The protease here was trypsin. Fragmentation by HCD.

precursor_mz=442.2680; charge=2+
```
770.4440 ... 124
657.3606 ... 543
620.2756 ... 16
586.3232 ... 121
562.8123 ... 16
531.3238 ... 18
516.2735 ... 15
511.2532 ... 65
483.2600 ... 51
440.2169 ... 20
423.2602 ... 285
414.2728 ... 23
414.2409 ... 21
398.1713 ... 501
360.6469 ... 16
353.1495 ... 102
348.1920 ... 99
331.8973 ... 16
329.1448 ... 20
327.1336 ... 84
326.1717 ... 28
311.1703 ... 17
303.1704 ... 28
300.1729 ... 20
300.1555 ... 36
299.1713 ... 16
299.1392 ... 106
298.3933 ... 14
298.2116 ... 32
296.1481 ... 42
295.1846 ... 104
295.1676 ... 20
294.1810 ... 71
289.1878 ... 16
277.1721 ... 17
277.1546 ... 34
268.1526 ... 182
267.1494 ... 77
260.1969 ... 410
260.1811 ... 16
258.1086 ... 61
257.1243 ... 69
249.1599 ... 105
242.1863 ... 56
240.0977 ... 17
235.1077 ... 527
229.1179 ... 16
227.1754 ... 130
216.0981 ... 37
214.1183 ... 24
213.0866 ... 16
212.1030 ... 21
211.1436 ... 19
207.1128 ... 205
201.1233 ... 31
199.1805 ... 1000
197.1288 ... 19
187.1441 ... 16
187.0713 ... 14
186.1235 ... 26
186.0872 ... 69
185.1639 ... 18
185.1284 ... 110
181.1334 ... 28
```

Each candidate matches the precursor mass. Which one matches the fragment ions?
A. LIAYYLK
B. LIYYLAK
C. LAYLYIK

A; LIAYYLK. b and y ions matched in the spectrum: 7 for A, 3 for B and 5 for C.

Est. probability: 98%
Peaks accounted for: 199.18 (a2), 657.36 (y5), 235.11 (internal-AY), 398.17 (internal-AYY), 260.20 (y2), 423.26 (y3), 207.11 (internal-AY-CO), 227.18 (b2), 770.44 (y6), 586.32 (y4), 185.13 (internal-IA), 299.14 (internal-YY-CO), 249.16 (internal-YL-CO), 348.19 (internal-IAY), 327.13 (internal-YY), 511.25 (internal-IAYY), 242.19 (y2-H2O), 277.15 (internal-YL), 298.21 (b3), 440.22 (internal-YYL)